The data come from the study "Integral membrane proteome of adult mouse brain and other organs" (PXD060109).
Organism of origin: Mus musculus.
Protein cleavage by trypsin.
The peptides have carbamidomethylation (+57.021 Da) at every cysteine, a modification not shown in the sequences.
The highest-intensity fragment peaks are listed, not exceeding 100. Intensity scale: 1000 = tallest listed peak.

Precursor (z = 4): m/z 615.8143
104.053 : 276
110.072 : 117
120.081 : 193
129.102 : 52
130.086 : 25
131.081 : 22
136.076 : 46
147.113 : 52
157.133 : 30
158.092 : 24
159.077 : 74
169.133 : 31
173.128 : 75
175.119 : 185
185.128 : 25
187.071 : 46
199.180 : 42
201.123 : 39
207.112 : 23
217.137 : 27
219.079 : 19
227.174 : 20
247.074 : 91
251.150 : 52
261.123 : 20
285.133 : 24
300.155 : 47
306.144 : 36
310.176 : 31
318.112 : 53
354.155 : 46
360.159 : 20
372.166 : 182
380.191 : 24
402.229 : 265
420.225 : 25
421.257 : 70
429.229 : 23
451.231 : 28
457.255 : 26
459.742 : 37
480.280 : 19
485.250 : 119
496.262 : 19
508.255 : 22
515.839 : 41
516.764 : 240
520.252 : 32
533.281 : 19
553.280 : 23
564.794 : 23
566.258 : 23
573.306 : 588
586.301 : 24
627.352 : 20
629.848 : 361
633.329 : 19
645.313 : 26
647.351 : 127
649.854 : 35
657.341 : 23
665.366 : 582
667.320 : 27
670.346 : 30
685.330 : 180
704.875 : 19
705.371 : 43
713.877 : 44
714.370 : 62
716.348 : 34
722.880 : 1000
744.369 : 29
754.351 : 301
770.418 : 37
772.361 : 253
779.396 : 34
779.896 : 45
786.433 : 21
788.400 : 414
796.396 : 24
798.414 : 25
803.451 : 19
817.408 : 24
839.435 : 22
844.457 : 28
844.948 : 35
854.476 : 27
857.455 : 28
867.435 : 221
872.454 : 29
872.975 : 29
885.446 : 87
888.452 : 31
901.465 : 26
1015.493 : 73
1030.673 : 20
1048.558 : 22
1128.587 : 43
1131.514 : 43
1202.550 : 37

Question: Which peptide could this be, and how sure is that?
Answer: SFHLEASLMDALLNDRPEFVR
How sure: very high, 99%
Alternative assignments: none close

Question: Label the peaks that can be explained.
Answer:
m/z 104.053: imm(M)
m/z 110.072: imm(H)
m/z 120.081: imm(F)
m/z 131.081: internal-AS-CO
m/z 157.133: internal-AL-CO
m/z 158.092: y1-NH3
m/z 159.077: internal-AS
m/z 173.128: internal-SL-CO
m/z 175.119: y1
m/z 185.128: internal-AL
m/z 187.071: internal-DA
m/z 199.180: internal-LL-CO
m/z 201.123: internal-SL
m/z 207.112: a2
m/z 219.079: internal-MD-CO
m/z 227.174: internal-LL
m/z 247.074: internal-MD
m/z 251.150: internal-HL
m/z 285.133: internal-FH
m/z 300.155: internal-DAL
m/z 318.112: internal-MDA
m/z 354.155: b3-H2O
m/z 360.159: internal-LMD
m/z 372.166: b3
m/z 380.191: internal-HLE
m/z 402.229: y6²⁺
m/z 421.257: y3
m/z 451.231: y7-NH3²⁺
m/z 457.255: a4
m/z 459.742: y7²⁺
m/z 485.250: b4
m/z 508.255: y8-NH3²⁺
m/z 516.764: y8²⁺
m/z 564.794: y9-NH3²⁺
m/z 566.258: b10²⁺
m/z 573.306: y9²⁺
m/z 629.848: y10²⁺
m/z 647.351: y5
m/z 665.366: y11²⁺
m/z 667.320: b6-H2O
m/z 685.330: b6
m/z 713.877: y12-H2O²⁺
m/z 714.370: y12-NH3²⁺
m/z 722.880: y12²⁺
m/z 744.369: a7
m/z 754.351: b7-H2O
m/z 772.361: b7
m/z 779.396: y13-H2O²⁺
m/z 779.896: y13-H2O²⁺+i
m/z 788.400: y13²⁺
m/z 803.451: y6
m/z 844.948: y14²⁺
m/z 857.455: a8
m/z 867.435: b8-H2O
m/z 885.446: b8
m/z 888.452: y15²⁺
m/z 1015.493: y8-NH3
m/z 1128.587: y9-NH3
m/z 1131.514: b10
m/z 1202.550: b11

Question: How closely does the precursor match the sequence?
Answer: +0.6 ppm, based on a calculated m/z of 615.8140.

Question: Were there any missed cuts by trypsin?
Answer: None present.